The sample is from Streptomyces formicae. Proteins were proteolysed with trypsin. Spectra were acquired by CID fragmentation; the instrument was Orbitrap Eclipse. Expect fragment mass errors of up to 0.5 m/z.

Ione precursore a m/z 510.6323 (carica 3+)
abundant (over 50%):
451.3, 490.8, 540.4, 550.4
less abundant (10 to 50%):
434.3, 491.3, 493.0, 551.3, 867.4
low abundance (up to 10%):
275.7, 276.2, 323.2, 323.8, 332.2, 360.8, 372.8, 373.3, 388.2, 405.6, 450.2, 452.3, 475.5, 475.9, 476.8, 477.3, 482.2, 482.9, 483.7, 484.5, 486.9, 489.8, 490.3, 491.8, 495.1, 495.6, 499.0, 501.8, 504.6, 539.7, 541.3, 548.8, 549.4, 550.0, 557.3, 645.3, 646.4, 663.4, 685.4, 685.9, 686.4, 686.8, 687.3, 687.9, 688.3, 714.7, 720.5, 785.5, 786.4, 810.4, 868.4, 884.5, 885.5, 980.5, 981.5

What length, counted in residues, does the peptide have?
8 residues.

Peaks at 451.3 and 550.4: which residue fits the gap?
Subtraction gives 99.1, which matches the residue mass of valine (V) (99.1).

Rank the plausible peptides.
(+304.21)-DENFGIVK(+304.21) (0.99)

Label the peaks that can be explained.
275.7 y2++, 451.3 y1, 452.3 y1 isotope, 490.8 b6++, 491.3 y6++, 540.4 b7++, 549.4 b2, 550.4 y2, 551.3 y2 isotope, 645.3 b3-H2O, 720.5 y4, 810.4 b4, 867.4 b5, 868.4 b5 isotope, 980.5 b6, 981.5 b6 isotope